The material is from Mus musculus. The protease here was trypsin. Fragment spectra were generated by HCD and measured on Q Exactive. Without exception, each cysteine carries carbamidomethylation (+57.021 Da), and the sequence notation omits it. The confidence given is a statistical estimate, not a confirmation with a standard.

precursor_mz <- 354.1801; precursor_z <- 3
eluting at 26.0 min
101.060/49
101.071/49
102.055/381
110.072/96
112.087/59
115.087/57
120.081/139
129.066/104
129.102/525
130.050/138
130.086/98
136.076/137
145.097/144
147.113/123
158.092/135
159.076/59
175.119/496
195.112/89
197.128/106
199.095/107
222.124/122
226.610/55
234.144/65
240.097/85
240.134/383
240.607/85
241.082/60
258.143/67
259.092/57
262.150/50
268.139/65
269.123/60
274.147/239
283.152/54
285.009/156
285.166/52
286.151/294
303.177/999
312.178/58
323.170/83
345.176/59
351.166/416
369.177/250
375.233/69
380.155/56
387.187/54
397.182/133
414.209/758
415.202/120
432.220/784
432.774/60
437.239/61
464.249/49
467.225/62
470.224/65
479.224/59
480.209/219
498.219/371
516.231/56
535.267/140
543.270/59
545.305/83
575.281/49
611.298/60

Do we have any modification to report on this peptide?
No modifications to list.

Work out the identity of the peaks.
175.119: y1 +R
303.177: y2 +Q
432.220: y3 +E
545.305: y4 +L
258.143: b2 +EK
387.187: b3 +E
516.231: b4 +E
158.092: y1-NH3
285.166: y2-H2O
286.151: y2-NH3
414.209: y3-H2O
240.134: b2-H2O
369.177: b3-H2O
498.219: b4-H2O
611.298: b5-H2O
102.055: a1
241.082: internal EE-H2O
259.092: internal EE
101.071: imm Q
112.087: imm R-NH3

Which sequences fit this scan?
EKEELEQR - 99%

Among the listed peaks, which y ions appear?
y1, y2, y3 and y4.

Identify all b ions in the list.
b2, b3 and b4.